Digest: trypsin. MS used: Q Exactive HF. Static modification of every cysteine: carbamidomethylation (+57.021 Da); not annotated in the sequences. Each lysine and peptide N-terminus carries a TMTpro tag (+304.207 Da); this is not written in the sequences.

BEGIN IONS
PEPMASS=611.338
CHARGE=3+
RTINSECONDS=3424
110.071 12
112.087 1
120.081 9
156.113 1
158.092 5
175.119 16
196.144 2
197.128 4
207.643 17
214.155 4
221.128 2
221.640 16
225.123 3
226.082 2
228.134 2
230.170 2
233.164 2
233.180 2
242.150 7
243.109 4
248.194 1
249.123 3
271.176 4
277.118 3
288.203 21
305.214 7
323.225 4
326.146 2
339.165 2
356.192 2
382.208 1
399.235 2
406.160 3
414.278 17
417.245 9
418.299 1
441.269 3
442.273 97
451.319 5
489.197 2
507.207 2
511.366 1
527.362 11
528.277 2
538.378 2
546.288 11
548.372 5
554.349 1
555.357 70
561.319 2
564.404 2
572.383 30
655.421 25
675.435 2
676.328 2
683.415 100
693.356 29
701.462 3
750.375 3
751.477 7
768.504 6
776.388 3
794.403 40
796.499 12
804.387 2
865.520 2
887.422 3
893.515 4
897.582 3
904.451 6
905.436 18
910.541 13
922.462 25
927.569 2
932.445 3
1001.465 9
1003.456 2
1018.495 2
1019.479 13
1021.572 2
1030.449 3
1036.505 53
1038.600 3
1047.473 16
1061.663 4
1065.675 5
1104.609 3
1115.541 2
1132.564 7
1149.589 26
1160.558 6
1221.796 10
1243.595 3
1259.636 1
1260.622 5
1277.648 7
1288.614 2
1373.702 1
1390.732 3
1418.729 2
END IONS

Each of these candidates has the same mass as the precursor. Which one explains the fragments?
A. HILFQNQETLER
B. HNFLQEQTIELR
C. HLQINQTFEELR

HLQINQTFEELR (C).

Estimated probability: 99%
Ion assignments: 175.119 (y1), 288.203 (y2), 417.245 (y3), 546.288 (y4), 693.356 (y5), 794.403 (y6), 922.462 (y7), 1036.505 (y8), 1149.589 (y9), 1277.648 (y10), 1390.732 (y11), 442.273 (b1), 221.640 (b1++), 555.357 (b2), 683.415 (b3), 796.499 (b4), 910.541 (b5), 1038.600 (b6), 158.092 (y1-NH3), 271.176 (y2-NH3), 399.235 (y3-H2O), 528.277 (y4-H2O), 676.328 (y5-NH3), 776.388 (y6-H2O), 904.451 (y7-H2O), 905.436 (y7-NH3), 1018.495 (y8-H2O), 1019.479 (y8-NH3), 1132.564 (y9-NH3), 1259.636 (y10-H2O), 1260.622 (y10-NH3), 1373.702 (y11-NH3), 893.515 (b5-NH3), 1021.572 (b6-NH3), 561.319 (b7-H2O++), 414.278 (a1), 527.362 (a2), 655.421 (a3), 768.504 (a4), 214.155 (int(LQ-CO)), 221.128 (int(TF-CO)), 228.134 (int(IN)), 242.150 (int(LQ)), 243.109 (int(NQ)), 249.123 (int(TF)), 277.118 (int(FE)), 356.192 (int(QIN)), 406.160 (int(FEE)), 507.207 (int(TFEE)), 110.071 (imm H), 112.087 (imm R-NH3), 120.081 (imm F), 305.214 (tag ion)